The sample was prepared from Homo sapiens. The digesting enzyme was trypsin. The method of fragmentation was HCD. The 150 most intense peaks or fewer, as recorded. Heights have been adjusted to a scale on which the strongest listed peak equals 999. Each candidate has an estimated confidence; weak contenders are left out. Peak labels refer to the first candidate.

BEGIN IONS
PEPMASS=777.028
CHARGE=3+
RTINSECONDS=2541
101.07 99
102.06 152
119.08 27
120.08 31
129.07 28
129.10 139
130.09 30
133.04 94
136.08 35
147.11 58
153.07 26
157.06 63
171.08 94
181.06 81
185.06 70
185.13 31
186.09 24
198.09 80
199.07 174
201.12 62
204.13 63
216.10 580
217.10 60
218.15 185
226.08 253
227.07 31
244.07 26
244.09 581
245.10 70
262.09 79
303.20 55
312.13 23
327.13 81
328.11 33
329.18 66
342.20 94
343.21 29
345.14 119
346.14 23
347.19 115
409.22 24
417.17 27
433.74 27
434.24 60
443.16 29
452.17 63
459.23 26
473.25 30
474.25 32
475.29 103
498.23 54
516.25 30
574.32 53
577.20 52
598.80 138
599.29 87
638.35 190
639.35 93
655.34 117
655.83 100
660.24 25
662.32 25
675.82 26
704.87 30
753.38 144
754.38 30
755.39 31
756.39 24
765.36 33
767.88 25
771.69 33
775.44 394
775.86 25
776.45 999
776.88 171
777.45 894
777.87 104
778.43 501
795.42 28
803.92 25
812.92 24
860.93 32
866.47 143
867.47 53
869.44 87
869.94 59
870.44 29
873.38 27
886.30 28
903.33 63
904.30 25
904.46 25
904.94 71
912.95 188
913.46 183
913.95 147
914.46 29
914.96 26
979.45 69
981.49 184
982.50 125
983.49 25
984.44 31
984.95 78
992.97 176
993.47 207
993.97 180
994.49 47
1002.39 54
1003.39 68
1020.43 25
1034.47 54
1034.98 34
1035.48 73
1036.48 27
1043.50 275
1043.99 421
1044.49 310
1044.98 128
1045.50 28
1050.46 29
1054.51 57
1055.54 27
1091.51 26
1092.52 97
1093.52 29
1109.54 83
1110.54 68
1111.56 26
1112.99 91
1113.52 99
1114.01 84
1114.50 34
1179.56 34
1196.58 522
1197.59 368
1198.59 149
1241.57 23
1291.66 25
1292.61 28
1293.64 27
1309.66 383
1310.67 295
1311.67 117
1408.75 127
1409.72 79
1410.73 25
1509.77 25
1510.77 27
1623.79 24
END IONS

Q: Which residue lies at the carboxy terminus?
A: Lysine, i.e. K.

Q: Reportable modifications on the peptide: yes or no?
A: Yes; carbamidomethylation on C4.

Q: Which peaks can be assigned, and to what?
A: 147.11 -> y1, 218.15 -> y2, 347.19 -> y3, 475.29 -> y4, 638.35 -> y5, 753.38 -> y6, 866.47 -> y7, 433.74 -> y7^2, 981.49 -> y8, 1109.54 -> y9, 1196.58 -> y10, 598.80 -> y10^2, 1309.66 -> y11, 655.34 -> y11^2, 1408.75 -> y12, 704.87 -> y12^2, 1509.77 -> y13, 755.39 -> y13^2, 869.44 -> y15^2, 912.95 -> y16^2, 992.97 -> y17^2, 1043.50 -> y18^2, 244.09 -> b2, 345.14 -> b3, 129.10 -> y1-H2O, 130.09 -> y1-NH3, 201.12 -> y2-NH3, 329.18 -> y3-H2O, 1092.52 -> y9-NH3, 1179.56 -> y10-NH3, 1291.66 -> y11-H2O, 860.93 -> y15-NH3^2, 226.08 -> b2-H2O, 227.07 -> b2-NH3, 327.13 -> b3-H2O, 328.11 -> b3-NH3, 903.33 -> b8-H2O, 1002.39 -> b9-H2O, 1003.39 -> b9-NH3, 216.10 -> a2, 262.09 -> int(TC[Carbamidomethyl]), 417.17 -> int(SNNT), 101.07 -> imm Q, 102.06 -> imm E, 133.04 -> imm C(cam), 136.08 -> imm Y, 217.10 -> a2+i, 245.10 -> b2+i, 346.14 -> b3+i, 599.29 -> y10^2+i, 655.83 -> y11^2+i, 754.38 -> y6+i, 867.47 -> y7+i, 869.94 -> y15^2+i, 870.44 -> y15^2+2i, 913.46 -> y16^2+i, 913.95 -> y16^2+2i, 914.46 -> y16^2+3i, 982.50 -> y8+i, 993.47 -> y17^2+i, 993.97 -> y17^2+2i, 1043.99 -> y18^2+i, 1044.49 -> y18^2+2i, 1093.52 -> y9-NH3+i, 1197.59 -> y10+i, 1198.59 -> y10+2i, 1310.67 -> y11+i, 1311.67 -> y11+2i, 1510.77 -> y13+i

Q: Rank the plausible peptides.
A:
* NETC[Carbamidomethyl]SNNTVISQDLDYKEAK (very high)

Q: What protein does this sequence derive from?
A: Breast cancer type 2 susceptibility protein (BRCA2, P51587), residues 673 to 692.